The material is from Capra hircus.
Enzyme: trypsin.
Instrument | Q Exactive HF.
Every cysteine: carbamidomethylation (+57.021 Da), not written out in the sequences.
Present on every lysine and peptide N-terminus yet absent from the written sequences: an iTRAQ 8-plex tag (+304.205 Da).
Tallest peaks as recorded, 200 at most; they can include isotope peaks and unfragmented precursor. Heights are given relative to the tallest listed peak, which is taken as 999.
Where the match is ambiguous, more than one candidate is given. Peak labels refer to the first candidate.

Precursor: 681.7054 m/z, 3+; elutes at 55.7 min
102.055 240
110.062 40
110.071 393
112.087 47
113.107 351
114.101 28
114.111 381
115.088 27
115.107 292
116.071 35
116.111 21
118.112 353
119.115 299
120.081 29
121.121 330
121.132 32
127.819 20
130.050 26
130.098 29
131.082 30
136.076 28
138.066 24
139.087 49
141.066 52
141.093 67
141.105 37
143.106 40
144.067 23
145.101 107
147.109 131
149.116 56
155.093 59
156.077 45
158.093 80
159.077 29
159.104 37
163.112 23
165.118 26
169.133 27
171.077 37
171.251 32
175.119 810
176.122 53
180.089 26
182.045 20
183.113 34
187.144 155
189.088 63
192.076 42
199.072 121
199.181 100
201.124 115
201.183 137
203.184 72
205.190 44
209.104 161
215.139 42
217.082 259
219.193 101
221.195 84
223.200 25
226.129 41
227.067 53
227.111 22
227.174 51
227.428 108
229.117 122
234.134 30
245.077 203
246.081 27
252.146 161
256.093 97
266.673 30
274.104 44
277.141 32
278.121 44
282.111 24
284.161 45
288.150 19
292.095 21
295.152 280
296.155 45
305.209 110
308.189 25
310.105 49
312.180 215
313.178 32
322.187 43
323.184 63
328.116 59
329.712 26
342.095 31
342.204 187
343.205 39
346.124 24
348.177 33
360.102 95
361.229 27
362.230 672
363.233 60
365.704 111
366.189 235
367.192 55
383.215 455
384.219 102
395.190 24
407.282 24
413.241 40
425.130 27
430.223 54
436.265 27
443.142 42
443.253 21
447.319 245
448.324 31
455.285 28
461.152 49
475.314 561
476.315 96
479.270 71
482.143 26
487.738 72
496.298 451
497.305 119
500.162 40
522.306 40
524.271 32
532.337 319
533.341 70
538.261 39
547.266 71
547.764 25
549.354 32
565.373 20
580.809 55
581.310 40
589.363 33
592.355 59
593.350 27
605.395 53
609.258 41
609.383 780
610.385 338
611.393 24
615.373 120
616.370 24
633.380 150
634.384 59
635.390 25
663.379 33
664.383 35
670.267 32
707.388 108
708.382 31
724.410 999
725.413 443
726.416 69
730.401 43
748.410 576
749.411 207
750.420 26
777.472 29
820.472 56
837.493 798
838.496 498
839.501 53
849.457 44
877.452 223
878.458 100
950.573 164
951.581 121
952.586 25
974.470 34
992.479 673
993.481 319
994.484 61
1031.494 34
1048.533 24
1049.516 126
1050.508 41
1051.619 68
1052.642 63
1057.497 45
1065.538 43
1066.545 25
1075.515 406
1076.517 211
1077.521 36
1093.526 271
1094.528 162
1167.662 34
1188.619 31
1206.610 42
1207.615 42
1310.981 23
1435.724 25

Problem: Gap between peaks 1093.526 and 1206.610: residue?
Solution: The gap equals 113.084 and corresponds to leucine or isoleucine (L/I), which has a residue mass of 113.084.

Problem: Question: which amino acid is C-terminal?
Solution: It is arginine (R).

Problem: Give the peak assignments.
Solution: y1 (175.12), y2 (312.18), y3 (383.22), y4 (496.30), y5 (609.38), y6 (724.41), y7 (837.49), y8 (950.57), y9 (1051.62), b1 (362.23), b2 (475.31), b3 (532.34), b4 (633.38), b5 (748.41), b6 (877.45), b7 (992.48), b8 (1093.53), b9 (1206.61), y1-NH3 (158.09), y2-NH3 (295.15), y3-NH3 (366.19), y4-NH3 (479.27), y5-NH3 (592.36), y6-NH3 (707.39), y7-NH3 (820.47), b4-H2O (615.37), b5-H2O (730.40), b7-H2O (974.47), b8-H2O (1075.52), b9-H2O (1188.62), a2 (447.32), a6 (849.46), a8 (1065.54), int GT-CO (131.08), int GT-H2O (141.07), int GT (159.08), int TI-CO (187.14), int TD-CO (189.09), int TD-H2O (199.07), int II-CO (199.18), int ID-CO (201.12), int AH (209.10), int TI (215.14), int TD (217.08), int DE-H2O (227.07), int II (227.17), int ID (229.12), int DE (245.08), int GTD-H2O (256.09), int GTD (274.10), int IAH (322.19), int IID (342.20), int TDE (346.12), int DED (360.10), int IIDI (455.29), int TDED (461.15), imm(E) (102.06), imm(H) (110.07), imm(R-NH3) (112.09), whole tag (305.21), tag reporter (113.11), tag reporter (114.10), tag reporter (114.11), tag reporter (115.11), tag reporter (116.11), tag reporter (118.11), tag reporter (119.12), tag reporter (121.12), y1 M+1 (176.12), int DE M+1 (246.08), y2-NH3 M+1 (296.16), int IID M+1 (343.21), b1 M+1 (363.23), y3-NH3 M+1 (367.19), y3 M+1 (384.22), a2 M+1 (448.32), b2 M+1 (476.32), y4 M+1 (497.31), b3 M+1 (533.34), y5 M+1 (610.39), y5 M+2 (611.39), b4-H2O M+1 (616.37), b4 M+1 (634.38), b4 M+2 (635.39), y6 M+1 (725.41), y6 M+2 (726.42), b5 M+1 (749.41), b5 M+2 (750.42), y7 M+1 (838.50), y7 M+2 (839.50), b6 M+1 (878.46), y8 M+1 (951.58), y8 M+2 (952.59), b7 M+1 (993.48), b7 M+2 (994.48), a8 M+1 (1066.55), b8-H2O M+1 (1076.52), b8-H2O M+2 (1077.52), b8 M+1 (1094.53), b9 M+1 (1207.62)

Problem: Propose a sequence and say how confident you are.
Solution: GLGTDEDTIIDIIAHR 99%

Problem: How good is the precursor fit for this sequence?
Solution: Error in ppm: -0.4 (calculated m/z 681.7056).